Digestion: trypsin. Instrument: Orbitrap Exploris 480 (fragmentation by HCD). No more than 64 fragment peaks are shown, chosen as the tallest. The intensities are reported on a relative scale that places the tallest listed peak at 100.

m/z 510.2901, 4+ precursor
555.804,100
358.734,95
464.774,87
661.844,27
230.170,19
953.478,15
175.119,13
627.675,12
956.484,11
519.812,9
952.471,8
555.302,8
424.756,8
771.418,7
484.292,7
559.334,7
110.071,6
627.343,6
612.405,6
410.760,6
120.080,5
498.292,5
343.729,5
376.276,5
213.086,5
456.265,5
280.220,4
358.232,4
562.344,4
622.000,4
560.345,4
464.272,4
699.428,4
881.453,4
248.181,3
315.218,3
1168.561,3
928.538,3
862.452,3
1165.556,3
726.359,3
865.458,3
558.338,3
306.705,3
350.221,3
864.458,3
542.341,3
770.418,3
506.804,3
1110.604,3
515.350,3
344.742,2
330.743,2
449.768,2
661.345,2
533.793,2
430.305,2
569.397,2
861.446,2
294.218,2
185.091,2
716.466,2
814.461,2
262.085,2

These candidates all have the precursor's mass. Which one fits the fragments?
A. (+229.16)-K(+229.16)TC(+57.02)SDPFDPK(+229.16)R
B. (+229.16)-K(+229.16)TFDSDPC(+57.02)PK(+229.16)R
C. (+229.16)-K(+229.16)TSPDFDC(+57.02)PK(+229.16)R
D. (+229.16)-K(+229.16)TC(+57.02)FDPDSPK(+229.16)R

Best fit: D

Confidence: 99%
Fragment matches: 120.080 immonium F, 175.119 y(1), 185.091 internal-SP, 213.086 internal-DP, 230.170 cleaved tag, 262.085 internal-TC(+57.02), 294.218 b(1) 2+, 306.705 y(3)-NH3 2+, 315.218 y(3) 2+, 344.742 b(2) 2+, 350.221 y(4)-NH3 2+, 358.734 y(4) 2+, 424.756 b(3) 2+, 456.265 y(6)-NH3 2+, 464.774 y(6) 2+, 498.292 b(4) 2+, 515.350 y(2)-NH3, 555.804 b(5) 2+, 612.405 y(3)-NH3, 661.844 b(7) 2+, 699.428 y(4)-NH3, 716.466 y(4), 726.359 y(10) 2+, 814.461 y(5)-NH3, 928.538 y(6), 1110.604 b(5)